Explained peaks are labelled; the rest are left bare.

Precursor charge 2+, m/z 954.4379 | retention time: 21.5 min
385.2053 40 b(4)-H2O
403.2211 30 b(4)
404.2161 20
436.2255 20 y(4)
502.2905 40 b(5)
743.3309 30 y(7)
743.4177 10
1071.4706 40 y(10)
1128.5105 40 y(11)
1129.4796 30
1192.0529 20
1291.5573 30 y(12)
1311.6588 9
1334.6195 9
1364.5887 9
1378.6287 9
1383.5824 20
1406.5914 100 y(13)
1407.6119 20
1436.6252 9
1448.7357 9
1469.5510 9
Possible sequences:
  TSTLVDYGDVNGYSSMAK, probability 90%
Formula: C81H126N20O31S
Calculated monoisotopic mass: 1906.8619 Da
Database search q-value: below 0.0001
Observed mass: 1906.861 Da

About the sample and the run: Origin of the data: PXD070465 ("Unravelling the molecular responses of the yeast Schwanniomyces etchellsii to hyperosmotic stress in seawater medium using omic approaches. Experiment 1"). Recorded for this sample: organism: Schwanniomyces etchellsii; strain: CECT 11406; material: yeast cells. Enzyme used for proteolysis: trypsin. The mass spectrometer used for acquisition was TripleTOF 6600+.